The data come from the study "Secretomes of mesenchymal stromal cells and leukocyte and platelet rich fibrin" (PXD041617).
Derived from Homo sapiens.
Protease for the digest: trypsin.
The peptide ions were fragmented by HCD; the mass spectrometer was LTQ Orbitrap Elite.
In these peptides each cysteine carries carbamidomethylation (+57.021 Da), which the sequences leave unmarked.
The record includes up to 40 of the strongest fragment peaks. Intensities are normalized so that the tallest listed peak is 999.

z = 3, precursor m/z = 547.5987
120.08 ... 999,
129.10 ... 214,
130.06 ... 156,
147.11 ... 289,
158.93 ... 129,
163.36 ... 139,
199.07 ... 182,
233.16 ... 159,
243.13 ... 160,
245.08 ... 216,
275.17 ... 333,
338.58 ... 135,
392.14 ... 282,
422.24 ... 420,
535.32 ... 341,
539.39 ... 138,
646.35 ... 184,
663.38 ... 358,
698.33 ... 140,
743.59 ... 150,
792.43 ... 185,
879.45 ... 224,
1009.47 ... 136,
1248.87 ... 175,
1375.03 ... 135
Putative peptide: EDFLEQSEQLFGAK
Chance of being right: 99%
Alternatives: none close
PTMs: none | Precursor error: +0.8 ppm | Matched intensity: 70% | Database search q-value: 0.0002 | Neutral mass: 1639.774 Da | Residues the ladder does not order: E1-D2, L4-Q6, G12-A13
Annotation: y1 (147.11); y3 (275.17); y4 (422.24); y5 (535.32); y6 (663.38); y7 (792.43); y8 (879.45); b2 (245.08); b3 (392.14); y1-H2O (129.10); y6-NH3 (646.35); LE internal (243.13); immonium F (120.08)